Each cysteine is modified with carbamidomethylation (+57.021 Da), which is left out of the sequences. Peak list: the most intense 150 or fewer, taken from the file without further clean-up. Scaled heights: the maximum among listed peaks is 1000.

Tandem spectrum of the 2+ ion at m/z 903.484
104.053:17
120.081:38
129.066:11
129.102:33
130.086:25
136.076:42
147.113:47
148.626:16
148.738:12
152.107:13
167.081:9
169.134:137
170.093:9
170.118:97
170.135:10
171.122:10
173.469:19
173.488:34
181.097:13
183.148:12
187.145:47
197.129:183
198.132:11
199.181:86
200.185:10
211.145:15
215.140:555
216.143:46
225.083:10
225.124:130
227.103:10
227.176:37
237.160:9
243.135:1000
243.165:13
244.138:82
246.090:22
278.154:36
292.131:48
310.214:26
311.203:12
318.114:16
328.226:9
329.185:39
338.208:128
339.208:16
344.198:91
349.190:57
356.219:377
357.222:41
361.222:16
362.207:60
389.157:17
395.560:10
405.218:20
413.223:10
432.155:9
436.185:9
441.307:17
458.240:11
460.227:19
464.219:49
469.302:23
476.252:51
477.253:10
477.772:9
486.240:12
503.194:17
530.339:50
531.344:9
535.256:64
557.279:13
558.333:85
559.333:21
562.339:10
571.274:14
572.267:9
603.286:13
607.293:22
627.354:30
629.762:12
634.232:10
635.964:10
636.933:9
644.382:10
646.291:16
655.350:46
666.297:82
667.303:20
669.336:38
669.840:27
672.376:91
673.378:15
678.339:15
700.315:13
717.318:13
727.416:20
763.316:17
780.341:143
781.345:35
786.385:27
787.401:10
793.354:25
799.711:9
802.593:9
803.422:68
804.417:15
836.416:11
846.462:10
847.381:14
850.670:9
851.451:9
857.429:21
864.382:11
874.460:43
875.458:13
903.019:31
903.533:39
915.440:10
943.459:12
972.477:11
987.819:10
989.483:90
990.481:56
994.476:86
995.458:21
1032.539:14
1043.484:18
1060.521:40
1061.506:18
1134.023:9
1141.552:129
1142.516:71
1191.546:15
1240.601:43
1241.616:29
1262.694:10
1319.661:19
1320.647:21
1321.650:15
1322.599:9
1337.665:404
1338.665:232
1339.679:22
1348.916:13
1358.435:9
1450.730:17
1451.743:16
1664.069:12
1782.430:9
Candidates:
1. EILIPVFK(hib)NMADAMK, probability 90%
Modified residues: hydroxyisobutyrylation on K8
Elemental formula: C82H136N18O23S2
Calculated monoisotopic mass: 1804.9467 Da
Matched intensity: 75%
Cleavages seen: 13 of 14
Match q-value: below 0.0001
Protein match: ATP-citrate synthase (Acly, Q91V92)
Fragment assignments:
| m/z | ion |
|---|---|
| 104.05 | immonium M |
| 120.08 | immonium F |
| 129.10 | y1-H2O |
| 130.09 | y1-NH3 |
| 147.11 | y1 |
| 169.13 | int PV-CO |
| 183.15 | int IP-CO |
| 197.13 | int PV |
| 198.13 | int PV iso1 |
| 199.18 | int IL-CO |
| 200.19 | int IL-CO iso1 |
| 211.15 | int IP |
| 215.14 | a2 |
| 216.14 | a2 iso1 |
| 225.12 | b2-H2O |
| 227.18 | int IL |
| 243.14 | b2 |
| 244.14 | b2 iso1 |
| 246.09 | int NM |
| 278.15 | y2 |
| 310.21 | int IPV |
| 318.11 | int MAD |
| 328.23 | a3 |
| 329.19 | int K(hib)N |
| 338.21 | b3-H2O |
| 344.20 | int PVF |
| 349.19 | y3 |
| 356.22 | b3 |
| 357.22 | b3 iso1 |
| 362.21 | int FK(hib) |
| 432.16 | int NMAD |
| 441.31 | a4 |
| 460.23 | int K(hib)NM |
| 464.22 | y4 |
| 469.30 | b4 |
| 476.25 | int FK(hib)N |
| 477.25 | int FK(hib)N iso1 |
| 535.26 | y5 |
| 558.33 | int PVFK(hib) |
| 559.33 | int PVFK(hib) iso1 |
| 571.27 | y9²⁺ |
| 607.29 | int FK(hib)NM |
| 627.35 | b10-H2O²⁺ |
| 666.30 | y6 |
| 667.30 | y6 iso1 |
| 669.34 | y11²⁺ |
| 669.84 | y11²⁺ iso1 |
| 672.38 | int PVFK(hib)N |
| 673.38 | int PVFK(hib)N iso1 |
| 763.32 | y7-NH3 |
| 780.34 | y7 |
| 781.35 | y7 iso1 |
| 994.48 | y8 |
| 1141.55 | y9 |
| 1240.60 | y10 |
| 1319.66 | y11-H2O |
| 1320.65 | y11-NH3 |
| 1321.65 | y11-NH3 iso1 |
| 1337.67 | y11 |
| 1338.67 | y11 iso1 |
| 1339.68 | y11 iso2 |

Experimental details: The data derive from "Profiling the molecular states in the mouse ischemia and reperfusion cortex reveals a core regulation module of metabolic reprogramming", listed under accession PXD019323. The sample comes from Mus musculus. The digestion used trypsin. The instrument in this experiment was Q Exactive Plus; ions were fragmented by HCD.